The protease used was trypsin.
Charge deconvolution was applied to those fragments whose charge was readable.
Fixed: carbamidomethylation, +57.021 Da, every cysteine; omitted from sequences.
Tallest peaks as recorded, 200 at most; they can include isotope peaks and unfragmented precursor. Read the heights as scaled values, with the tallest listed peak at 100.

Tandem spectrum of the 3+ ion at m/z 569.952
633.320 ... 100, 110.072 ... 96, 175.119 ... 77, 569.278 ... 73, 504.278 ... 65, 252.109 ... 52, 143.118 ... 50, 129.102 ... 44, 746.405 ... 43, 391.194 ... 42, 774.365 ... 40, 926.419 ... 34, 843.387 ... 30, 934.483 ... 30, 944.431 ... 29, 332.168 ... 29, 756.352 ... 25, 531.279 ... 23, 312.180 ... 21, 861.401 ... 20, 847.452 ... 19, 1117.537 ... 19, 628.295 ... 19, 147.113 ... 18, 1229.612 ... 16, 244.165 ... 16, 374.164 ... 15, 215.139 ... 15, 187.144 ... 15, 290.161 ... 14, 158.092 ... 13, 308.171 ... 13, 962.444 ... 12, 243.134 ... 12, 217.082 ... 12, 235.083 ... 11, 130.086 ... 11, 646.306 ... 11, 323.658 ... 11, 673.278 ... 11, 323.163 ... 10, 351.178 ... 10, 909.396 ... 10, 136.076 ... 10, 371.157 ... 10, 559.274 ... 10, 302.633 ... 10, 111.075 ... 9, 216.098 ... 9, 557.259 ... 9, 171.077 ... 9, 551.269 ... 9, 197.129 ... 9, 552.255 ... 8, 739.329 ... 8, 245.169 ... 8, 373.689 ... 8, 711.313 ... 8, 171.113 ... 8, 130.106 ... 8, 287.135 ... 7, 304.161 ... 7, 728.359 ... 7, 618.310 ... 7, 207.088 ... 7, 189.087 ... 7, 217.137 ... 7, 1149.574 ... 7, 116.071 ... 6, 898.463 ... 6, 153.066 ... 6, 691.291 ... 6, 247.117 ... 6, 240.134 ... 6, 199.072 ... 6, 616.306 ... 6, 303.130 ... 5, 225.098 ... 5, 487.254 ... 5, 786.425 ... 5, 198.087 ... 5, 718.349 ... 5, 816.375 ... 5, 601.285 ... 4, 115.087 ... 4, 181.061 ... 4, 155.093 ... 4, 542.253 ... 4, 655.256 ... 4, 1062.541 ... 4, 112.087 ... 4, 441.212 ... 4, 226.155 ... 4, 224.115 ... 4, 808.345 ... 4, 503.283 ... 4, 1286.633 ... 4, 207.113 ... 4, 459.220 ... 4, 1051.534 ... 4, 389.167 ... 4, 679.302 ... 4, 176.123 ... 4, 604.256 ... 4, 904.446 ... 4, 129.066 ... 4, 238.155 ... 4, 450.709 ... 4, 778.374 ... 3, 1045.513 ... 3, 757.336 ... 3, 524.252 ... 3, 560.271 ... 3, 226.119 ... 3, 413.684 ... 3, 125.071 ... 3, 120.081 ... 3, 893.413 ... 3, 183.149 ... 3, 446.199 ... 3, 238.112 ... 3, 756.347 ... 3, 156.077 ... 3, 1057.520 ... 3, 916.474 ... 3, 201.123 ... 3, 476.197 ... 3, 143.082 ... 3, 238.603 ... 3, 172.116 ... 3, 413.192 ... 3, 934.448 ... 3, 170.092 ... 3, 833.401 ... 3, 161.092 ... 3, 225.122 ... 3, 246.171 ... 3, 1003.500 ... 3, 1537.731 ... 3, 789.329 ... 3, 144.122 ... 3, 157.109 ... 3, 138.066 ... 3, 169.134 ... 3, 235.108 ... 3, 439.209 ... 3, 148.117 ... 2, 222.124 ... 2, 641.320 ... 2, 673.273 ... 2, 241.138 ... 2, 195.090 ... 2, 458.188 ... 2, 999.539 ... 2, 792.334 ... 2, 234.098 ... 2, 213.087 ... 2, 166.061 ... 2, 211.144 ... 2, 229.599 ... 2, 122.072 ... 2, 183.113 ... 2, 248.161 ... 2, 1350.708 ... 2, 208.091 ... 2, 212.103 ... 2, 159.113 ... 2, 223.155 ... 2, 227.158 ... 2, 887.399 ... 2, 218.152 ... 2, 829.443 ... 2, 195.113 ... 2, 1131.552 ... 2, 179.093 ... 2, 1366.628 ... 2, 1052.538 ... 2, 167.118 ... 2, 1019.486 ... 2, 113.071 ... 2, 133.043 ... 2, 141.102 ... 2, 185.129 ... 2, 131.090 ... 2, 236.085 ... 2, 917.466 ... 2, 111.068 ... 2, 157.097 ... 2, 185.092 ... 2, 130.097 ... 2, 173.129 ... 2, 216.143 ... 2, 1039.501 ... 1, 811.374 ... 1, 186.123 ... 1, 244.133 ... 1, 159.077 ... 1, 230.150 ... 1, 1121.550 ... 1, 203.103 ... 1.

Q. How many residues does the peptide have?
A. It contains 15 residues.

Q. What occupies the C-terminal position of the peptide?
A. R, arginine.

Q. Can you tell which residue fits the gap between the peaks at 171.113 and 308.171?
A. The separation is 137.058, consistent with histidine (H) at residue mass 137.059.

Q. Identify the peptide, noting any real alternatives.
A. GLHNHSQSTIEISER [0.99]

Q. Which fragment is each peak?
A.
* 110.07 = immonium H
* 111.08 = immonium H isotope
* 112.09 = immonium R-NH3
* 143.12 = a(2)
* 144.12 = a(2) isotope
* 157.11 = y(1)-H2O
* 158.09 = y(1)-NH3
* 161.09 = ST-CO internal
* 171.08 = ST-H2O internal
* 171.11 = b(2)
* 173.13 = IS-CO internal
* 175.12 = y(1)
* 176.12 = y(1) isotope
* 183.11 = IS-H2O internal
* 187.14 = TI-CO internal
* 189.09 = ST internal
* 197.13 = TI-H2O internal
* 198.09 = SQ-H2O internal
* 199.07 = SE-H2O internal
* 201.12 = IS internal
* 207.09 = HS-H2O internal
* 208.09 = HS-H2O internal isotope
* 215.14 = TI internal
* 216.10 = SQ internal
* 216.14 = TI internal isotope
* 217.08 = SE internal
* 224.12 = HN-CO internal
* 225.10 = HS internal
* 225.12 = IE-H2O internal
* 243.13 = IE internal
* 252.11 = HN internal
* 287.14 = y(2)-NH3
* 290.16 = b(3)-H2O
* 303.13 = SQS internal
* 304.16 = y(2)
* 308.17 = b(3)
* 323.66 = b(6)++
* 374.16 = y(3)-NH3
* 389.17 = HNH internal
* 391.19 = y(3)
* 476.20 = HNHS internal
* 487.25 = y(4)-NH3
* 504.28 = y(4)
* 531.28 = a(5)
* 559.27 = b(5)
* 618.31 = a(6)
* 628.30 = b(6)-H2O
* 633.32 = y(5)
* 646.31 = b(6)
* 746.41 = y(6)
* 756.35 = b(7)-H2O
* 757.34 = b(7)-NH3
* 774.37 = b(7)
* 829.44 = y(7)-H2O
* 833.40 = a(8)
* 843.39 = b(8)-H2O
* 847.45 = y(7)
* 861.40 = b(8)
* 916.47 = y(8)-H2O
* 917.47 = y(8)-NH3
* 934.45 = a(9)
* 934.48 = y(8)
* 944.43 = b(9)-H2O
* 962.44 = b(9)
* 1045.51 = y(9)-NH3
* 1057.52 = b(10)-H2O
* 1062.54 = y(9)
* 1149.57 = y(10)
* 1286.63 = y(11)
* 1537.73 = y(13)

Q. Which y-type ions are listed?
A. y1, y2, y3, y4, y5, y6, y7, y8, y9, y10, y11 and y13.

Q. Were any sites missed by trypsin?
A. Count: 0.

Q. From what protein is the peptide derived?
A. DNA replication licensing factor MCM2 (LOC118277869, A0A2H1WC07, Spodoptera frugiperda), residues 819 to 833.